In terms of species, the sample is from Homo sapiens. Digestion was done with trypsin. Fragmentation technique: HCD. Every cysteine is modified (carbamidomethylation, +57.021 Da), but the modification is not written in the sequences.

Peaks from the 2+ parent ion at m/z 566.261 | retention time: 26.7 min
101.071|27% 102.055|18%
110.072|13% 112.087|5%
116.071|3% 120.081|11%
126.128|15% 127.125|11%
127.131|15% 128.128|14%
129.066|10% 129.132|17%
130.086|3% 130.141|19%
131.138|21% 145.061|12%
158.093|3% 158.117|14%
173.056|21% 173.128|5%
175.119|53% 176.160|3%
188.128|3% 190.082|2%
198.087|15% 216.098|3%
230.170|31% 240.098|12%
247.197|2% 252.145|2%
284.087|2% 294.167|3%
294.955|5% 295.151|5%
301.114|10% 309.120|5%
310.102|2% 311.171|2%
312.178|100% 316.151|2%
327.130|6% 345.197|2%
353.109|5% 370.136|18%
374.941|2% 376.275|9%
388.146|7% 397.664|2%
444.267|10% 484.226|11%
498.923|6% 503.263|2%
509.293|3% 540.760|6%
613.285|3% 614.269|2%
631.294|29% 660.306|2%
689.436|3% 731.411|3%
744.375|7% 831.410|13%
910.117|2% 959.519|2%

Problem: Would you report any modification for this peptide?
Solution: Yes. Modification(s): carbamylation on the N-terminus.

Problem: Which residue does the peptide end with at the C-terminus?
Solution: Arginine, symbol R.

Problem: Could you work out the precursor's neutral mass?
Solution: 1130.507 Da. Working: subtract the proton mass 1.00728 from the m/z, then multiply by 2.

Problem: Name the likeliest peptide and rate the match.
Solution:
1. (+43.01)-EQSIFGDHR 0.99

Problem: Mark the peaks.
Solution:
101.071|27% [immonium Q] 102.055|18% [immonium E]
110.072|13% [immonium H] 112.087|5% [immonium R-NH3]
116.071|3% [none] 120.081|11% [immonium F]
126.128|15% [none] 127.125|11% [none]
127.131|15% [none] 128.128|14% [none]
129.066|10% [none] 129.132|17% [none]
130.086|3% [none] 130.141|19% [none]
131.138|21% [none] 145.061|12% [a_1]
158.093|3% [y_1-NH3] 158.117|14% [none]
173.056|21% [b_1] 173.128|5% [none]
175.119|53% [y_1] 176.160|3% [none]
188.128|3% [none] 190.082|2% [none]
198.087|15% [QS-H2O internal] 216.098|3% [QS internal]
230.170|31% [none] 240.098|12% [none]
247.197|2% [none] 252.145|2% [none]
284.087|2% [b_2-NH3] 294.167|3% [y_2-H2O]
294.955|5% [none] 295.151|5% [y_2-NH3]
301.114|10% [b_2] 309.120|5% [none]
310.102|2% [none] 311.171|2% [none]
312.178|100% [y_2] 316.151|2% [y_5++]
327.130|6% [none] 345.197|2% [none]
353.109|5% [none] 370.136|18% [b_3-H2O]
374.941|2% [none] 376.275|9% [none]
388.146|7% [b_3] 397.664|2% [none]
444.267|10% [none] 484.226|11% [y_4]
498.923|6% [none] 503.263|2% [none]
509.293|3% [none] 540.760|6% [none]
613.285|3% [y_5-H2O] 614.269|2% [y_5-NH3]
631.294|29% [y_5] 660.306|2% [none]
689.436|3% [none] 731.411|3% [none]
744.375|7% [y_6] 831.410|13% [y_7]
910.117|2% [none] 959.519|2% [none]

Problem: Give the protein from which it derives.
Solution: Drebrin (DBN1, Q16643), residues 253 to 261.

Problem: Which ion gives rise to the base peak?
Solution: m/z 312.178 is due to y_2, that is, the last 2 residues (HR), charge 1+.